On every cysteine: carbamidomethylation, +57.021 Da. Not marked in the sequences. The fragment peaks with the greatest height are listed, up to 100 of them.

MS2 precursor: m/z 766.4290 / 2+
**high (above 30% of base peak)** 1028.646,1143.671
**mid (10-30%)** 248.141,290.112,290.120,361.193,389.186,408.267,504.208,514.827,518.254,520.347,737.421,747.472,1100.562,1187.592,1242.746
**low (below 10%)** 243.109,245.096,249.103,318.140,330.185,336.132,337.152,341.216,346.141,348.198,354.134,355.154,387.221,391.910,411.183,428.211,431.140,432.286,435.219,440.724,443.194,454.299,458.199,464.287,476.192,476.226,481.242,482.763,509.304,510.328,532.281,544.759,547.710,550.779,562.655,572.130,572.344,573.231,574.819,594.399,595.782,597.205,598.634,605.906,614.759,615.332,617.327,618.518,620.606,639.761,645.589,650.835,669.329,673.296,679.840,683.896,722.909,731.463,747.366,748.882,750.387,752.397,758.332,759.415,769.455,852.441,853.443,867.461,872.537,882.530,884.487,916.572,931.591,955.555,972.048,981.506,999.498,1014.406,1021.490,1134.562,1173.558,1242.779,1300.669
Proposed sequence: SAMVDPAINLLFLK, 99%
Molecular formula: C71H118N16O19S; Monoisotopic mass: 1530.8480 Da; Mass error: -3.0 ppm; Intensity explained: 38%; Bond coverage: 7 of 13; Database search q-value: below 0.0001; Source protein: Pre-mRNA-splicing regulator WTAP (WTAP, F1MN80); Species: Bos taurus; Order taken from the database: A2-M3, A7-I8, N9-L10, L11-K14
Peak annotations: y9 (1028.65), y10 (1143.67), b3 (290.12), b5 (504.21), y9^2 (514.83), y6 (747.47), y11 (1242.75), b4 (389.19), y4 (520.35), y8 (931.59), y13^2 (722.91), internal PAINL (509.30), y10^2 (572.34), internal MVD (346.14), internal INLL (454.30), internal MVDP (443.19), internal INL (341.22)

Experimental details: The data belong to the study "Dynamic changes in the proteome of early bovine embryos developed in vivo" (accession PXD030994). Origin (species): Bos taurus. For digestion, trypsin was used. Note that the instrument was timsTOF Pro.